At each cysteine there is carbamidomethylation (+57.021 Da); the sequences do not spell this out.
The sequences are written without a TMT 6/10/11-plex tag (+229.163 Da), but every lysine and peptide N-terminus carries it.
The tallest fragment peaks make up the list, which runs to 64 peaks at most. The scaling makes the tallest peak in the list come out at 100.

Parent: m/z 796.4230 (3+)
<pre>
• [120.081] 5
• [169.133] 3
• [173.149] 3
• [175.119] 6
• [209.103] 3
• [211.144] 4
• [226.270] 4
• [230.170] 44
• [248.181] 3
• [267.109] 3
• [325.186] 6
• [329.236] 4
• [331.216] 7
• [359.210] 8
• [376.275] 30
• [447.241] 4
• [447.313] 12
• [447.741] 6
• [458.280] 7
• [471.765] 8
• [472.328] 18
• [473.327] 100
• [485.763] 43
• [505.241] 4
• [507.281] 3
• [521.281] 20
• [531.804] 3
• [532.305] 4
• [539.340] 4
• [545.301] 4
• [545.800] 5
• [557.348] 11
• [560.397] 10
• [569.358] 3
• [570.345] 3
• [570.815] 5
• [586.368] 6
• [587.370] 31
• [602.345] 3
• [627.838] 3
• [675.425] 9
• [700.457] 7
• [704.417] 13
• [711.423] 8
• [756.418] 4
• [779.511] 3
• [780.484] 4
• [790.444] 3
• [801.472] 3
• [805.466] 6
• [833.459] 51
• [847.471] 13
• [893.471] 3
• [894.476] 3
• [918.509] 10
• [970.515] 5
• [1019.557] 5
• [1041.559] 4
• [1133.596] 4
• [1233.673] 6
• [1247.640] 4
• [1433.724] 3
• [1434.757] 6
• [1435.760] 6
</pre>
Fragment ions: y1 at 376.275 | y2 at 447.313 | y3 at 560.397 | y4 at 675.425 | y5 at 790.444 | y6 at 847.471 | y7 at 918.509 | y8 at 1019.557 | y9 at 1133.596 | y10 at 1247.640 | b1 at 329.236 | b2 at 458.280 | b3 at 557.348 | b4 at 704.417 | b5 at 833.459 | b6 at 970.515 | b6^2+ at 485.763 | b7 at 1041.559 | b7^2+ at 521.281 | b8^2+ at 570.815 | b9^2+ at 627.838 | b3-H2O at 539.340 | a5 at 805.466 | int. HA at 209.103 | int. EH at 267.109 | Imm-F at 120.081 | intact tag at 230.170
Peptide: VEVFEHAVNNTAGDDLAK (almost certain)
Mods: only the fixed ones; Formula: C99[13C]8H169N25[15N]2O34; Error: -2.6 ppm; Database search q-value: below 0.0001; Order not shown by the fragments: none

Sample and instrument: The sample is from Homo sapiens. Sample conditions: strain: SaOS-2; material: osteosarcoma cells; tmt mix: MST4 overexpression and empty vector control, three replicates each. For digestion, trypsin was used. Setup: Orbitrap Fusion, HCD.